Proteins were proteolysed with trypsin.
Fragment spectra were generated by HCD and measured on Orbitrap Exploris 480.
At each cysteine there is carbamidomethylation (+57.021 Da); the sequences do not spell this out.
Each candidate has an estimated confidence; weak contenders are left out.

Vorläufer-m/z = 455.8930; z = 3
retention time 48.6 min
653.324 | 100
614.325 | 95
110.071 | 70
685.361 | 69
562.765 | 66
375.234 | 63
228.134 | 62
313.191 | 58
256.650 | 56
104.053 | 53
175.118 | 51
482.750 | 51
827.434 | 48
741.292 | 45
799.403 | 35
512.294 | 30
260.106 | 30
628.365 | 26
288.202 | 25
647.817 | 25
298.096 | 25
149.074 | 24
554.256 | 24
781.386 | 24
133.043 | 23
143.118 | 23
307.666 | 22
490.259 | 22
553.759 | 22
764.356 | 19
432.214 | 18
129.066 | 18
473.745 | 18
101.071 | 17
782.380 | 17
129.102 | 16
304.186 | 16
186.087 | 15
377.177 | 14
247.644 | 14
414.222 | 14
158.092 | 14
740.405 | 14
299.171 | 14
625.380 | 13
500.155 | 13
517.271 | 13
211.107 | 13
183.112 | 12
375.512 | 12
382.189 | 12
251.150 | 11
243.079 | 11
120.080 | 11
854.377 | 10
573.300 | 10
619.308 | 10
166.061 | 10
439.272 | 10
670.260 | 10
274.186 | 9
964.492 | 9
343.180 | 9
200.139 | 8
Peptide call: AGICHSDIHTVR
Reliability: confident, 99%
Other possibilities: -
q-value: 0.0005 | Measured neutral mass: 1364.657 Da | Stretches of unproven order: none
Fragment matches:
101.071 → a2
110.071 → immonium H
129.066 → b2
133.043 → immonium C(cam)
158.092 → y1-NH3
175.118 → y1
247.644 → y4-H2O 2+
251.150 → internal IH
256.650 → y4 2+
274.186 → y2
298.096 → internal CH
304.186 → y5-H2O 2+
313.191 → y5 2+
375.234 → y3
375.512 → y9 3+
414.222 → y7 2+
432.214 → y11 3+
473.745 → y8-H2O 2+
482.750 → y8 2+
500.155 → internal CHSD
512.294 → y4
553.759 → y9-H2O 2+
554.256 → y9-NH3 2+
562.765 → y9 2+
619.308 → y10 2+
625.380 → y5
647.817 → y11 2+
740.405 → y6
741.292 → b7
827.434 → y7
854.377 → b8
964.492 → y8